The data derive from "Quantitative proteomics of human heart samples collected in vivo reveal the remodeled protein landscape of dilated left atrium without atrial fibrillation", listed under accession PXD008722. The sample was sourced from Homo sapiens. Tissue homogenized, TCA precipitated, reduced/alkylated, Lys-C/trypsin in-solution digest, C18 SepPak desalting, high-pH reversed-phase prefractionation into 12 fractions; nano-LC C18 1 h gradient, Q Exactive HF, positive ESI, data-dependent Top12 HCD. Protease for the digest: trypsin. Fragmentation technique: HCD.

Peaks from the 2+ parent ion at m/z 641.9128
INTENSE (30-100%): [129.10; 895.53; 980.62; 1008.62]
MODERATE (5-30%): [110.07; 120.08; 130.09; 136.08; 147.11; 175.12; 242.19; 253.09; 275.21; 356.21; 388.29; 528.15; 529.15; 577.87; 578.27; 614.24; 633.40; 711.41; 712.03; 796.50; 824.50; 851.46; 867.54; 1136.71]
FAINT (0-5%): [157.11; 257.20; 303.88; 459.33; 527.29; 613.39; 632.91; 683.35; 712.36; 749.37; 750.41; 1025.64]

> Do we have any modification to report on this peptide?
No modification to report.

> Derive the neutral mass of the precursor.
Applying (m/z − 1.00728) × 2 yields 1281.811 Da.

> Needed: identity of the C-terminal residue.
The residue is lysine (K).

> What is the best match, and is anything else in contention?
RLQELALALKK
How sure: confident

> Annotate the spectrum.
129.10 is y1-H2O, 1008.62 is b9, 895.53 is b8, 980.62 is a9, 824.50 is b7, 275.21 is y2, 147.11 is y1, 1136.71 is b10, 711.41 is b6, 242.19 is int. LK, 867.54 is a8, 130.09 is y1-NH3, 633.40 is precursor-NH3^2, 356.21 is b6^2, 388.29 is y3, 796.50 is a7, 257.20 is y2-H2O, 632.91 is precursor-H2O^2, 459.33 is y4, 527.29 is b4

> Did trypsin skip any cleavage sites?
It contains 2, located after R1 and K10.

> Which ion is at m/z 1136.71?
At m/z 1136.71: b10, corresponding to the first 10 residues (RLQELALALK), charge 1+.

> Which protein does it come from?
Transmembrane protein 120A (TMEM120A, Q9BXJ8), residues 57 to 67.

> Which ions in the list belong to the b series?
b4, b6, b7, b8, b9 and b10.